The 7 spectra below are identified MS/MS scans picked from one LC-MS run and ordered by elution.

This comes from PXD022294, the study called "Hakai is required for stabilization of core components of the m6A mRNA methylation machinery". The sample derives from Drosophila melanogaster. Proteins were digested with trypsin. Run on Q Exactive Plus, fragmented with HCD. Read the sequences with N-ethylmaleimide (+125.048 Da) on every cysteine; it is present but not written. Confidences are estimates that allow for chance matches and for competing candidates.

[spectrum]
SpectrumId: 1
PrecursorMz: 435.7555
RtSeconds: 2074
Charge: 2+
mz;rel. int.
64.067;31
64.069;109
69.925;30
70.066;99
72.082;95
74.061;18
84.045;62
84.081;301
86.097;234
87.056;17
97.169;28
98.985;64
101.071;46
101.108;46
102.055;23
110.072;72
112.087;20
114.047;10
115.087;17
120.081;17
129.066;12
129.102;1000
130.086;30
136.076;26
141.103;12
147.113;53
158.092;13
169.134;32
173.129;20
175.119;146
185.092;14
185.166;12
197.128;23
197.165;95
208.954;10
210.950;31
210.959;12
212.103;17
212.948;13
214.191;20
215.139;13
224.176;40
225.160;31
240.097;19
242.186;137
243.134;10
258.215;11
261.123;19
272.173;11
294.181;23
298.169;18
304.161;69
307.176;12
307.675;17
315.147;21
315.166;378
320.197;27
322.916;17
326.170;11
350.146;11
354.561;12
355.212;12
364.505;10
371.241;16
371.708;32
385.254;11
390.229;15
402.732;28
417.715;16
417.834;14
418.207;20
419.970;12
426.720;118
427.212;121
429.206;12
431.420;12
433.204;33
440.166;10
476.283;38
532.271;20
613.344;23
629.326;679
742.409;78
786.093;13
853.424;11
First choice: KLPVEER - very high, 99%
Chemical formula: C38H67N11O12
Precursor error: -0.7 ppm
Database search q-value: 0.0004
Protein's organism: Drosophila melanogaster
Fragment ions: immonium P at 70.066; immonium V at 72.082; immonium E-18 at 84.045; immonium K-17 at 84.081; immonium L/I at 86.097; a1 at 101.108; immonium E at 102.055; immonium R-17 at 112.087; y1-17 at 158.092; int(PV-28) at 169.134; y1 at 175.119; int(PV) at 197.128; a2 at 214.191; b2-18 at 224.176; b2-17 at 225.160; b2 at 242.186; y2 at 304.161; y5^2+ at 315.166; int(PVE) at 326.170; y6^2+ at 371.708; y3 at 433.204; y4 at 532.271; y5 at 629.326; y6 at 742.409

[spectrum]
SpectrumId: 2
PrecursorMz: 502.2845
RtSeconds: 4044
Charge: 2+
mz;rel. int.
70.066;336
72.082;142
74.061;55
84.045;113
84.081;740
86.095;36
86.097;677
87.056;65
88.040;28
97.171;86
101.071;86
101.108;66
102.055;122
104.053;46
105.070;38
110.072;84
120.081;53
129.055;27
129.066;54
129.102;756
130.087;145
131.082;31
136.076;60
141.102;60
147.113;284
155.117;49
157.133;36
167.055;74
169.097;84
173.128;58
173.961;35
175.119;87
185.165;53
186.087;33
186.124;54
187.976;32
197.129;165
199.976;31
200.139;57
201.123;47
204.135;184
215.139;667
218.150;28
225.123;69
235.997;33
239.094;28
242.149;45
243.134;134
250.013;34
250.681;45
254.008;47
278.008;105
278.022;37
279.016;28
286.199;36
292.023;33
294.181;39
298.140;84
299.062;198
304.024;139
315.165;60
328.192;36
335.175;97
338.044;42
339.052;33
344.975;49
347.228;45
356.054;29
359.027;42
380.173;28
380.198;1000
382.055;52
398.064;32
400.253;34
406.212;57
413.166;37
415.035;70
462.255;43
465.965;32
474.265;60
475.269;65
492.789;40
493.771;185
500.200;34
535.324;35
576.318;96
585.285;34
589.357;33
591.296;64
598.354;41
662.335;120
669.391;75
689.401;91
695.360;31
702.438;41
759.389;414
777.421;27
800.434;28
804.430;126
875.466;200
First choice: KADIGIAMGK - very high, 99%
Chemical formula: C43H78N12O13S
Precursor error: +1.2 ppm
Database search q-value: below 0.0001
Fragment ions: immonium K-17 at 84.081; immonium L/I at 86.097; immonium D at 88.040; a1 at 101.108; immonium M at 104.053; y1-18 at 129.102; y1-17 at 130.087; y1 at 147.113; y2-18 at 186.124; b2 at 200.139; y2 at 204.135; int(GIA) at 242.149; b3-17 at 298.140; b3 at 315.165; y3 at 335.175; y4 at 406.212; prec-17^2+ at 493.771; y6 at 576.318; b6 at 598.354; b7 at 669.391; y7 at 689.401; b8 at 800.434; y8 at 804.430; y9 at 875.466
Probable co-eluting peptide: EIPAEDSIK (2+, m/z 501.26): b2 at 243.134; y3 at 347.228; y4 at 462.255; y5 at 591.296; y6 at 662.335; y7 at 759.389

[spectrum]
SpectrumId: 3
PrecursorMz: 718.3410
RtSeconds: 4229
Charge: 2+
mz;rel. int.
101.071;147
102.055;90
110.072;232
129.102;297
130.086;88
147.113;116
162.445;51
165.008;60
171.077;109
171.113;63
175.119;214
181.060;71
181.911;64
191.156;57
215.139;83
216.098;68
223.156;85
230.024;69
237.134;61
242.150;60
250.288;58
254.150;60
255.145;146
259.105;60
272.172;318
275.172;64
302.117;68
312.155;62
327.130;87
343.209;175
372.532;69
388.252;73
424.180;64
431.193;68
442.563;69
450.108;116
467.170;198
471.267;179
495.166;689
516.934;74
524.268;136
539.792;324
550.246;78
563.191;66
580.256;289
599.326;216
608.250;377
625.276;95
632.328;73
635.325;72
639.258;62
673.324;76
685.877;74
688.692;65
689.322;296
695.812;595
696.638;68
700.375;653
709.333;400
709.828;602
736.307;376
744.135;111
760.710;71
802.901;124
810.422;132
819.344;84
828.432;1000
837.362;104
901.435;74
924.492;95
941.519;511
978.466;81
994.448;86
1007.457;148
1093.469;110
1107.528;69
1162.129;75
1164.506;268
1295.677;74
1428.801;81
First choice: CEHLQTQQAPR - very high, 99%
Chemical formula: C59H94N20O20S
Precursor error: +0.0 ppm
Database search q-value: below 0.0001
Fragment ions: immonium Q at 101.071; immonium E at 102.055; immonium H at 110.072; y1 at 175.119; int(LQ) at 242.150; y2-17 at 255.145; y2 at 272.172; y3 at 343.209; a3 at 467.170; y4 at 471.267; b3 at 495.166; y9^2+ at 539.792; a4 at 580.256; y5 at 599.326; b4 at 608.250; y6 at 700.375; prec-18^2+ at 709.333; prec-17^2+ at 709.828; b5 at 736.307; y7-18 at 810.422; b6-18 at 819.344; y7 at 828.432; b6 at 837.362; y8-17 at 924.492; y8 at 941.519; b8 at 1093.469; b9 at 1164.506

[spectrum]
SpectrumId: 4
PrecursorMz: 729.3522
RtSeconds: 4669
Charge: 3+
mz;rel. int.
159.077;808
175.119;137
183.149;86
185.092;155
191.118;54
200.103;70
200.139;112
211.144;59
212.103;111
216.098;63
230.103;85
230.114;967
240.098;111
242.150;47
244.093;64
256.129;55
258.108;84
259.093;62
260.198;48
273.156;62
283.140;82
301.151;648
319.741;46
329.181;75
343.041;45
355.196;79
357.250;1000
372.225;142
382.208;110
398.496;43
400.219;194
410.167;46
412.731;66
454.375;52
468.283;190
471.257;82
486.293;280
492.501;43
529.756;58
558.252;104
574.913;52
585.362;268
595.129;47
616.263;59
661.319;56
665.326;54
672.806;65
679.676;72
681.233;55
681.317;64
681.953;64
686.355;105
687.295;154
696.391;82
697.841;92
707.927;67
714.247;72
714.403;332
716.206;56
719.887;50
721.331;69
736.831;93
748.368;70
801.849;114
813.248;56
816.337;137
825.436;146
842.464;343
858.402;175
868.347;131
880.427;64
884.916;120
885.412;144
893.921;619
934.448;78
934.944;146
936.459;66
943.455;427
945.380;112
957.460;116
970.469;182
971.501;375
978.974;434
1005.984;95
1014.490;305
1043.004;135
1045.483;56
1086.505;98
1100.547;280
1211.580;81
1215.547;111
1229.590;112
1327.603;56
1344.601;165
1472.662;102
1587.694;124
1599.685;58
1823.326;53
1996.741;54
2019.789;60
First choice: TGAAVAKDQDEEEQEVEPIK - very high, 99%
Chemical formula: C91H148N24O38
Precursor error: -1.8 ppm
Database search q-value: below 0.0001
Protein's organism: Drosophila melanogaster
Fragment ions: b2 at 159.077; int(PI-28) at 183.149; int(GAA) at 200.103; int(AK) at 200.139; int(PI) at 211.144; b3-18 at 212.103; int(DQ-28) at 216.098; b3 at 230.114; int(EQ-18) at 240.098; int(AAV) at 242.150; int(DQ) at 244.093; int(EQ) at 258.108; int(EE) at 259.093; y2 at 260.198; a4 at 273.156; b4-18 at 283.140; b4 at 301.151; y3 at 357.250; a5 at 372.225; b5-18 at 382.208; b5 at 400.219; y7-18^2+ at 412.731; y4-18 at 468.283; b6 at 471.257; y4 at 486.293; y5 at 585.362; b13^2+ at 672.806; y6-18 at 696.391; y6 at 714.403; b14^2+ at 736.831; y7-17 at 825.436; y7 at 842.464; y14^2+ at 858.402; y15-18^2+ at 884.916; y15-17^2+ at 885.412; y15^2+ at 893.921; y16-18^2+ at 934.448; y16-17^2+ at 934.944; y16^2+ at 943.455; b10 at 957.460; y17-17^2+ at 970.469; y8 at 971.501; y17^2+ at 978.974; y18-17^2+ at 1005.984; y18^2+ at 1014.490; y19^2+ at 1043.004; b11 at 1086.505; y9 at 1100.547; y10-18 at 1211.580; b12 at 1215.547; y10 at 1229.590; b13 at 1344.601; b14 at 1472.662; y13 at 1587.694

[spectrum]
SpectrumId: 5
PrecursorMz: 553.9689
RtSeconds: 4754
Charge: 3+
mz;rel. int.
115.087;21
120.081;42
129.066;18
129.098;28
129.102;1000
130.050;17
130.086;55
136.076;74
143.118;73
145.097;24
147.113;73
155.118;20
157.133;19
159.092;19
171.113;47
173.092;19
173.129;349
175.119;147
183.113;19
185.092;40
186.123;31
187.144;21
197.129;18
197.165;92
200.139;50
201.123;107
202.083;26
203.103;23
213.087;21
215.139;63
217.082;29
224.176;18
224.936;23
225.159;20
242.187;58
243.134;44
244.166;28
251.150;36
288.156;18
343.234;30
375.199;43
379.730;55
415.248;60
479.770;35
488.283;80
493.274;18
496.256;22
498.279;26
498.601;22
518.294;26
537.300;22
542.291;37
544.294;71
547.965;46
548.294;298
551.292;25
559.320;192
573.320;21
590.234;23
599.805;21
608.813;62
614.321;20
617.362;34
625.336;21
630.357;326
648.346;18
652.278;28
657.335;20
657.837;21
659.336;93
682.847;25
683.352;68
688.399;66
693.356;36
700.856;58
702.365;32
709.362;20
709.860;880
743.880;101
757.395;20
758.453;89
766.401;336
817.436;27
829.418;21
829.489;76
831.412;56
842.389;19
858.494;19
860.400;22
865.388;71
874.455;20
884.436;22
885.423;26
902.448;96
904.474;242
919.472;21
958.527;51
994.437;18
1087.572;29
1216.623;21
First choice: KITTEEEAKAALAER - very high, 99%
Chemical formula: C70H122N20O26
Precursor error: +0.6 ppm
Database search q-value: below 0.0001
Fragment ions: y1 at 175.119; int(TT-18) at 185.092; int(IT-28) at 187.144; int(IT-18) at 197.129; int(AK) at 200.139; int(TT) at 203.103; int(IT) at 215.139; b2-18 at 224.176; b2-17 at 225.159; b2 at 242.187; b3 at 343.234; y3 at 375.199; y7^2+ at 379.730; y8^2+ at 415.248; y9^2+ at 479.770; y4 at 488.283; y5-17 at 542.291; y10^2+ at 544.294; prec-18^3+ at 547.965; prec-17^3+ at 548.294; b10^2+ at 551.292; y5 at 559.320; b5 at 573.320; y11-18^2+ at 599.805; y11^2+ at 608.813; y6 at 630.357; y12^2+ at 659.336; y13-18^2+ at 700.856; b6 at 702.365; y13^2+ at 709.860; y14-18^2+ at 757.395; y7 at 758.453; y14^2+ at 766.401; y8 at 829.489; b7 at 831.412; a8 at 874.455; b8-18 at 884.436; b8-17 at 885.423; b8 at 902.448; y9 at 958.527; y10 at 1087.572; y11 at 1216.623

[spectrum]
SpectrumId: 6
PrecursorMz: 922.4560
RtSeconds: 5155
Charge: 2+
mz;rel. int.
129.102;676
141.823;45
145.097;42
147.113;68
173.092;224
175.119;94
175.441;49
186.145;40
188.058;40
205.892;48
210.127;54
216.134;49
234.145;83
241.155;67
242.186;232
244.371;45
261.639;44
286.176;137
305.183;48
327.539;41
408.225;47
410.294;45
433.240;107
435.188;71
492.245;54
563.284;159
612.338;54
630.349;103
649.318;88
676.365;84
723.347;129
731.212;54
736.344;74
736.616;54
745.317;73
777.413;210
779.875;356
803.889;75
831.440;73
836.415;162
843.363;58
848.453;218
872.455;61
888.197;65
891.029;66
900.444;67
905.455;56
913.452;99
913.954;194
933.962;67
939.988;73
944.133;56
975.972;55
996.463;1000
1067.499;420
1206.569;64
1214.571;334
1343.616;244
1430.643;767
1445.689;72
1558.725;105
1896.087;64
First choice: TAIKSEFAPYSSEQASK - very high, 99%
Chemical formula: C81H126N20O29
Precursor error: -1.4 ppm
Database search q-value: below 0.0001
Protein's organism: Drosophila melanogaster
Fragment ions: y1-18 at 129.102; a2 at 145.097; y1 at 147.113; b2 at 173.092; y2-18 at 216.134; y2 at 234.145; int(IK) at 242.186; b3 at 286.176; y3 at 305.183; y4 at 433.240; int(SEFA) at 435.188; int(KSEF) at 492.245; b6-18 at 612.338; b6 at 630.349; y6 at 649.318; y7 at 736.344; b7 at 777.413; y14^2+ at 779.875; y15^2+ at 836.415; b8 at 848.453; prec-18^2+ at 913.452; prec-17^2+ at 913.954; y9 at 996.463; y10 at 1067.499; y11 at 1214.571; y12 at 1343.616; y13 at 1430.643; y14 at 1558.725

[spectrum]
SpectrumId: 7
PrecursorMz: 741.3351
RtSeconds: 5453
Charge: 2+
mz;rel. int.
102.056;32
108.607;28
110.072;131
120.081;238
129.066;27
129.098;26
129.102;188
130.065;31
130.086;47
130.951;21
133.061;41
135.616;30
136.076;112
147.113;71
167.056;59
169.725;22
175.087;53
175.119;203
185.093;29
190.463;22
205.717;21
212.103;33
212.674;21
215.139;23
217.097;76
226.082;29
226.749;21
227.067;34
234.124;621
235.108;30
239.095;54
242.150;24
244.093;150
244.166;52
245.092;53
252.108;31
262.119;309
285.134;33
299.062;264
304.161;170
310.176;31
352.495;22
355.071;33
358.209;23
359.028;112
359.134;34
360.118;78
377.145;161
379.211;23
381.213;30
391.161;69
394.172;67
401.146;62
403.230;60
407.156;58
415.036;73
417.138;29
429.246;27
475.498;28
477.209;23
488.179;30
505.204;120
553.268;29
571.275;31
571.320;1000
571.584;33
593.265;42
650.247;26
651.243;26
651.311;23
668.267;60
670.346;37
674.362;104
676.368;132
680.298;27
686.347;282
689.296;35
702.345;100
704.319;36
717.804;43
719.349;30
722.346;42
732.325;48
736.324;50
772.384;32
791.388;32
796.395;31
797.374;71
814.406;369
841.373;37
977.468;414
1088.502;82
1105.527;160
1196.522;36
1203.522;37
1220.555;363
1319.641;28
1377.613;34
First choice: NFDQYQDPAVER - very high, 99%
Chemical formula: C64H92N18O23
Precursor error: -1.8 ppm
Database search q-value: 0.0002
Protein's organism: Drosophila melanogaster
Fragment ions: immonium E at 102.056; immonium F at 120.081; immonium Y at 136.076; y1 at 175.119; a2 at 234.124; int(DQ) at 244.093; b2-17 at 245.092; b2 at 262.119; y2 at 304.161; b3-18 at 359.134; b3-17 at 360.118; b3 at 377.145; int(FDQ) at 391.161; y3 at 403.230; int(DQY) at 407.156; a4 at 477.209; b4-17 at 488.179; b4 at 505.204; y9^2+ at 553.268; y5 at 571.320; b5-17 at 651.243; b5 at 668.267; y6 at 686.347; prec-18^2+ at 732.325; y7-18 at 796.395; y7-17 at 797.374; y7 at 814.406; y8 at 977.468; y9-17 at 1088.502; y9 at 1105.527; y10-17 at 1203.522; y10 at 1220.555